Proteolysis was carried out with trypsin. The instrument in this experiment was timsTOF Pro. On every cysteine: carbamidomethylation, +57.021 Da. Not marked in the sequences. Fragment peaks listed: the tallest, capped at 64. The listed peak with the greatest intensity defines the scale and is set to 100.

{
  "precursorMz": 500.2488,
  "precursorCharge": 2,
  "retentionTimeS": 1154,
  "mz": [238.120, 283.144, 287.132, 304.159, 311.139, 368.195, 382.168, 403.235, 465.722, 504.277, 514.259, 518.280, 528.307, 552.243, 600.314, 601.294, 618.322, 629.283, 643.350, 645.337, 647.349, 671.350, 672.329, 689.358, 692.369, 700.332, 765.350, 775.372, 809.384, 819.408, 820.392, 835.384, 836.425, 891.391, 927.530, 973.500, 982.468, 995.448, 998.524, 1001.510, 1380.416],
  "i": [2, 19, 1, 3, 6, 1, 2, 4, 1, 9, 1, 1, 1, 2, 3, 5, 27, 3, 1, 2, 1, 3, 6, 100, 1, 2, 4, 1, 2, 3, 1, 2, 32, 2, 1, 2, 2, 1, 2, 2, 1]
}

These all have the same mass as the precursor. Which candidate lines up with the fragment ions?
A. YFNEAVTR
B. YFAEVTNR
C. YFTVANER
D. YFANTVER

D - YFANTVER. Tally of matched b and y ions: 3 for A, 4 for B, 4 for C and 6 for D.

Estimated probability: 99%
Peak labels: a2 at 283.144 | y2-NH3 at 287.132 | y2 at 304.159 | b2 at 311.139 | y4 at 504.277 | y5-H2O at 600.314 | y5-NH3 at 601.294 | y5 at 618.322 | y6-H2O at 671.350 | y6-NH3 at 672.329 | y6 at 689.358 | y7 at 836.425